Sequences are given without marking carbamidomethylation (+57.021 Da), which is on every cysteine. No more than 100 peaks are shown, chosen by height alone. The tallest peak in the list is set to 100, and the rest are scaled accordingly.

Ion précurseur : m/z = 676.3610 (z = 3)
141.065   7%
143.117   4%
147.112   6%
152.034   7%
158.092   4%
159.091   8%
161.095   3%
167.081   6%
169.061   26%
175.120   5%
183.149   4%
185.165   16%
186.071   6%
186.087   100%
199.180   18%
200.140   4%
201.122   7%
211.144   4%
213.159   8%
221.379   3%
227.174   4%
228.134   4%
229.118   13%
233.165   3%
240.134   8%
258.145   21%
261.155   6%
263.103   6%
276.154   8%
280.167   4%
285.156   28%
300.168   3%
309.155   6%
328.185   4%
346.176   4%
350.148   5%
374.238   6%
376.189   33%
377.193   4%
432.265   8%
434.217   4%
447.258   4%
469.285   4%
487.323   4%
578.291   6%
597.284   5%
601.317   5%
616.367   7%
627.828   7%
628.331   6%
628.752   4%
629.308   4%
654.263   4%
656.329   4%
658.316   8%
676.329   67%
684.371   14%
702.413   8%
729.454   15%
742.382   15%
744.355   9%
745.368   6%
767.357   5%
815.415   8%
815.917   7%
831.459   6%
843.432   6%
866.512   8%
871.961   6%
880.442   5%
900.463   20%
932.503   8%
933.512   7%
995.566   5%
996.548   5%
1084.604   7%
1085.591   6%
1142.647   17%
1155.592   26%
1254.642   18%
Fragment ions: 147.112 (y1) | 276.154 (y2) | 616.367 (y5) | 729.454 (y6) | 866.512 (y7) | 995.566 (y8) | 1155.592 (y9) | 578.291 (y9^2) | 1254.642 (y10) | 627.828 (y10^2) | 684.371 (y11^2) | 815.415 (y13^2) | 871.961 (y14^2) | 186.087 (b2) | 285.156 (b3) | 258.145 (y2-H2O) | 300.168 (y5-NH3^2) | 169.061 (b2-NH3) | 158.092 (a2) | 185.165 (int VL-CO) | 199.180 (int LL-CO) | 200.140 (int QV-CO) | 201.122 (int DL-CO) | 213.159 (int VL) | 227.174 (int LL) | 228.134 (int QV) | 229.118 (int DL) | 263.103 (int FD) | 328.185 (int DLV) | 376.189 (int LFD) | 377.193 (int LFD iso1) | 628.331 (y10^2 iso1) | 815.917 (y13^2 iso1)
Proposed peptide: GQVLFDLVCEHLNLLEK
Est. probability: 99%
Other contenders: -
Modified residues: only the fixed ones | Molecular formula: C91H147N23O27S | Calculated mass: 2026.0557 Da | Explained intensity: 56% | Bond coverage: 12 of 16 | Protein match: Band 4.1-like protein 1 (Epb41l1, Q9Z2H5) | Location: 119-135

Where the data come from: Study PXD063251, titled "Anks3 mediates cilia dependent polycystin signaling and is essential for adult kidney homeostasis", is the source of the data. The sample material stems from Mus musculus. The study asks how Anks3 mediates cilia-dependent polycystin signaling in the kidney. Anks3 was immunoprecipitated from primary kidney cell cultures of an inducible Pkd1 conditional mouse line, with (Pkd1 knockout) or without (wild type) in vitro doxycycline induction, three mice each. The Anks3 interactors and phosphorylation changes were compared by label-free proteomics. Anti-Anks3 immunoprecipitation with Protein G magnetic beads; SDS-PAGE, 75 kDa band excised, in-gel reduction, alkylation and trypsin digestion; nanoACQUITY C18 nanoLC, Orbitrap HCD MS/MS, label-free quantitation, triplicate injections. Experimental condition: strain: Pkd1 flox/flox; Pax8rtTA; TetOCre; material: primary kidney cell culture; extract: anti-Anks3 immunoprecipitate, 75 kDa gel band. Digestion of the proteins employed trypsin. For these measurements the instrument was Q Exactive Plus.